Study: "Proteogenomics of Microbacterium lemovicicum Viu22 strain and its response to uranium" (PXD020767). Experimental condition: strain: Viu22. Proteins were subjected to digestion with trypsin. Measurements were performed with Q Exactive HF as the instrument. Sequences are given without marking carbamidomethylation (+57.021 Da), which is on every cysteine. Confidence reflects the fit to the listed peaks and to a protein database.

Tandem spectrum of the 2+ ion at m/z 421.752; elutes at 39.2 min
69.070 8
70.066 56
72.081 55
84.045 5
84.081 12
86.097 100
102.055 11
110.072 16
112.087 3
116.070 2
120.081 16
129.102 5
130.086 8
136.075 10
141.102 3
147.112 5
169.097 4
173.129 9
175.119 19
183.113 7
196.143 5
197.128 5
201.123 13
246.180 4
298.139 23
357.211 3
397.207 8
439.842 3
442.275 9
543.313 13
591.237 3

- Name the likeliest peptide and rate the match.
  ISVPAEVK, probability 95%

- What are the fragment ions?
  147.112 = y1 +K, 246.180 = y2 +V, 543.313 = y5 +PAE, 201.123 = b2 +IS, 129.102 = y1-H2O, 130.086 = y1-NH3, 357.211 = y3-H2O, 183.113 = b2-H2O, 173.129 = a2, 141.102 = PA-CO internal, 169.097 = PA internal, 197.128 = VP internal, 298.139 = PAE internal, 397.207 = VPAE internal, 70.066 = P immonium, 72.081 = V immonium, 84.045 = E-H2O immonium, 84.081 = K-NH3 immonium, 86.097 = L/I immonium, 102.055 = E immonium